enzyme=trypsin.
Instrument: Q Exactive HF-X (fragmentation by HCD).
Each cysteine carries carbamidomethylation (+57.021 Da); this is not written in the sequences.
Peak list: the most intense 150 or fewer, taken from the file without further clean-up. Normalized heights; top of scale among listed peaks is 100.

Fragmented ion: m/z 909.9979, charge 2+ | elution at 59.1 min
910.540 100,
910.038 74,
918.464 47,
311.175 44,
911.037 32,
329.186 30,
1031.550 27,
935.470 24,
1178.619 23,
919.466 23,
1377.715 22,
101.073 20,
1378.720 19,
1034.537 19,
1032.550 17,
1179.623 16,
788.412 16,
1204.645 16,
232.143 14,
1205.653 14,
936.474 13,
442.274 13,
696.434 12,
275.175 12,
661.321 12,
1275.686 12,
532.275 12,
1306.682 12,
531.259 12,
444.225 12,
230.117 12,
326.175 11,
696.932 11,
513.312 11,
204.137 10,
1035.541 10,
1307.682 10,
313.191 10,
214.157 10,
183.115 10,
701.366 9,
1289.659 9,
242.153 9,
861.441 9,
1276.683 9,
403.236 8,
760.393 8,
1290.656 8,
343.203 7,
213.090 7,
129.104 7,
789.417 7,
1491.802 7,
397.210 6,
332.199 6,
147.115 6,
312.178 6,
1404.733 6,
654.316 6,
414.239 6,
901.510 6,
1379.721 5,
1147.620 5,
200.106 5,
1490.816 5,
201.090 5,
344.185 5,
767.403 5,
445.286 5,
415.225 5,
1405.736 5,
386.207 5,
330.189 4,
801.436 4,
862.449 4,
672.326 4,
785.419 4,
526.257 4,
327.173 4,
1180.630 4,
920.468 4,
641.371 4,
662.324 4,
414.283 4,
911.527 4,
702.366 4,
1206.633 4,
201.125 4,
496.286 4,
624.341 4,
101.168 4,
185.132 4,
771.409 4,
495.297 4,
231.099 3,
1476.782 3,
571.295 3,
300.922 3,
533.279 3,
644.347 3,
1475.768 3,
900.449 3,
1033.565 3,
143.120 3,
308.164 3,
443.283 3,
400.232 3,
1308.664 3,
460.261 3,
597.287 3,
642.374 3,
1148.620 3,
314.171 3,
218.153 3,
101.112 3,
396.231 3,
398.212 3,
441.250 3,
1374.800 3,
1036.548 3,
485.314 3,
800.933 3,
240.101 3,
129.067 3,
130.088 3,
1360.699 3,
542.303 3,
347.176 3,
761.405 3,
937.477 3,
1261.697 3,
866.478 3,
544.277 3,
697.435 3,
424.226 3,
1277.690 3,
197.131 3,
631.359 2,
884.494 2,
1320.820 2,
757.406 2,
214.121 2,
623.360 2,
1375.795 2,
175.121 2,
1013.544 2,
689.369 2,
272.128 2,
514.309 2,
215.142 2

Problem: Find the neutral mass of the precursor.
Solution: The neutral mass is 1817.981 Da, from (m/z − 1.00728) × 2.

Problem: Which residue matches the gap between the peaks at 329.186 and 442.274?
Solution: The spacing of 113.088 matches leucine or isoleucine (L/I), whose residue mass is 113.084.

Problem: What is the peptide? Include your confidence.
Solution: VTQIAQFLGTVEEQAGK (prob. 99%)

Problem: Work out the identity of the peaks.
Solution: y(1) at 147.115; y(2) at 204.137; y(3) at 275.175; y(4) at 403.236; y(5) at 532.275; y(6) at 661.321; y(7) at 760.393; y(8) at 861.441; y(9) at 918.464; y(10) at 1031.550; y(11) at 1178.619; y(12) at 1306.682; y(13) at 1377.715; y(13) 2+ at 689.369; y(14) at 1490.816; b(2) at 201.125; b(3) at 329.186; b(4) at 442.274; b(5) at 513.312; b(6) at 641.371; y(1)-H2O at 129.104; y(1)-NH3 at 130.088; y(4)-NH3 at 386.207; y(9)-H2O at 900.449; y(10)-H2O at 1013.544; y(12)-NH3 at 1289.659; y(13)-NH3 at 1360.699; y(15)-H2O 2+ at 800.933; b(2)-H2O at 183.115; b(3)-H2O at 311.175; b(5)-H2O at 495.297; b(5)-NH3 at 496.286; b(6)-H2O at 623.360; b(6)-NH3 at 624.341; b(7)-NH3 at 771.409; b(8)-NH3 at 884.494; a(5) at 485.314; int(AG) at 129.067; int(IA) at 185.132; int(AQ) at 200.106; int(QI-CO) at 214.157; int(TQ) at 230.117; int(QI) at 242.153; int(QIA) at 313.191; int(TQI) at 343.203; int(AQF) at 347.176; int(TQIA) at 414.239; int(QIAQ) at 441.250; int(IAQF) at 460.261; imm(Q) at 101.073; b(3)-H2O isotope at 312.178; b(3) isotope at 330.189; y(5) isotope at 533.279; b(6) isotope at 642.374; y(6) isotope at 662.324; y(15)-H2O 2+ isotope at 801.436; y(8) isotope at 862.449; y(9) isotope at 919.466; y(9) 2nd isotope at 920.468; y(10) isotope at 1032.550; y(11) isotope at 1179.623; y(11) 2nd isotope at 1180.630; y(12)-NH3 isotope at 1290.656; y(12) isotope at 1307.682; y(13) isotope at 1378.720; y(13) 2nd isotope at 1379.721